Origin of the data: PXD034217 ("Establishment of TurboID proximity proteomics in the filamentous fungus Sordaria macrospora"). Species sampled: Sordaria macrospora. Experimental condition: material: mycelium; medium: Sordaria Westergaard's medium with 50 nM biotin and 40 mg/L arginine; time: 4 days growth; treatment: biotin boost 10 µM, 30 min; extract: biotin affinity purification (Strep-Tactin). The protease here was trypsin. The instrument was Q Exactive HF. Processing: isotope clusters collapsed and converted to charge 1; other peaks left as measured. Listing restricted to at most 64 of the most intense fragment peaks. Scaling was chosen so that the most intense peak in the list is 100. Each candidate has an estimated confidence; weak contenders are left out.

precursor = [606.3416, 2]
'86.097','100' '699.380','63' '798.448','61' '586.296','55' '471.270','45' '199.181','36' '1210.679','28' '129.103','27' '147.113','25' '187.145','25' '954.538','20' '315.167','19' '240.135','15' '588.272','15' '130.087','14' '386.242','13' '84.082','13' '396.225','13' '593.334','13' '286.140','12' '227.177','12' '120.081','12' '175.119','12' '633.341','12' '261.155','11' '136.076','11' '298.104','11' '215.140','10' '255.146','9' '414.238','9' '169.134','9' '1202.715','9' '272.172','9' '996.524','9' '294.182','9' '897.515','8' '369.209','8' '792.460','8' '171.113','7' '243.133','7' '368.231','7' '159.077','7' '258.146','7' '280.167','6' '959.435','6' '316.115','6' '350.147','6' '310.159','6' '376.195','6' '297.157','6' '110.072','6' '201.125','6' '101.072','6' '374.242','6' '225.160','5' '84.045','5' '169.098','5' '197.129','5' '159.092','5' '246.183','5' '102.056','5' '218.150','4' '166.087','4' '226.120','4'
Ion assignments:
* 175.119 = y1 +R
* 798.448 = y7
* 897.515 = y8 +V
* 954.538 = y9 +G
* 258.146 = b2 +KE
* 315.167 = b3 +G
* 414.238 = b4 +V
* 240.135 = b2-H2O
* 297.157 = b3-H2O
* 396.225 = b4-H2O
* 386.242 = a4
* 226.120 = int(PGA)
* 286.140 = int(EGV)
* 84.045 = immonium E-H2O
* 84.082 = immonium K-NH3
* 86.097 = immonium L/I
* 102.056 = immonium E
Peptide: KEGVE[Carbamidomethyl]VIPGAR
ID confidence: 70%
Runners-up: another sequence or form (30%)